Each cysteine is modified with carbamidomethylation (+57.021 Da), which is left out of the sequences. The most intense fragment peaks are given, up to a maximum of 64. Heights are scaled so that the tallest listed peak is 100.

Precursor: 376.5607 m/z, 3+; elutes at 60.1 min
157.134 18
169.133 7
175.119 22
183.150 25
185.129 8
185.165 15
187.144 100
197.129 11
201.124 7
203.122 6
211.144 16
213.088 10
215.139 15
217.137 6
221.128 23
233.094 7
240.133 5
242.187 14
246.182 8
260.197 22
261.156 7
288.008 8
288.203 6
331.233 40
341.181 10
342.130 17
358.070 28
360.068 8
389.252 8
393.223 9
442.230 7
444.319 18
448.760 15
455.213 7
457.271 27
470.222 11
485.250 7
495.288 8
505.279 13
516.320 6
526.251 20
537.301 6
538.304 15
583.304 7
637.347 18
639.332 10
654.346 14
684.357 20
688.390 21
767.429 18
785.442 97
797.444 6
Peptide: TIKPDELALK
Match probability: 0.99
Molecular formula: C51H90N12O16 | Calculated monoisotopic mass: 1126.6598 Da | Mass error: +0.4 ppm | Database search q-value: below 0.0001 | Observed mass: 1126.660 Da
Ion assignments: 157.134 is internal LA-CO | 185.129 is internal LA | 187.144 is a(2) | 197.129 is b(2)-H2O | 213.088 is internal PD | 215.139 is b(2) | 242.187 is y(2)-H2O | 260.197 is y(2) | 331.233 is y(3) | 341.181 is internal KPD | 342.130 is internal PDE | 393.223 is y(7)^2+ | 444.319 is y(4) | 448.760 is y(8)-NH3^2+ | 455.213 is internal PDEL | 457.271 is y(8)^2+ | 470.222 is internal KPDE | 526.251 is internal PDELA | 537.301 is b(5)-H2O | 639.332 is internal PDELAL | 684.357 is b(6) | 688.390 is y(6) | 767.429 is y(7)-H2O | 785.442 is y(7) | 797.444 is b(7)

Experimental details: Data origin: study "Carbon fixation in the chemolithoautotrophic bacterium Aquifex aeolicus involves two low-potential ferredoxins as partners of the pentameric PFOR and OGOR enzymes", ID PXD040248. Organism: Aquifex aeolicus. Recorded for this sample: strain: VF5; material: cells; medium: SME mineral medium with thiosulfate under H2/CO2; time: late exponential phase; extract: total protein extract (5% SDS), S-Trap digestion. Proteolysis was carried out with trypsin. MS instrument: Q Exactive | fragmentation: HCD.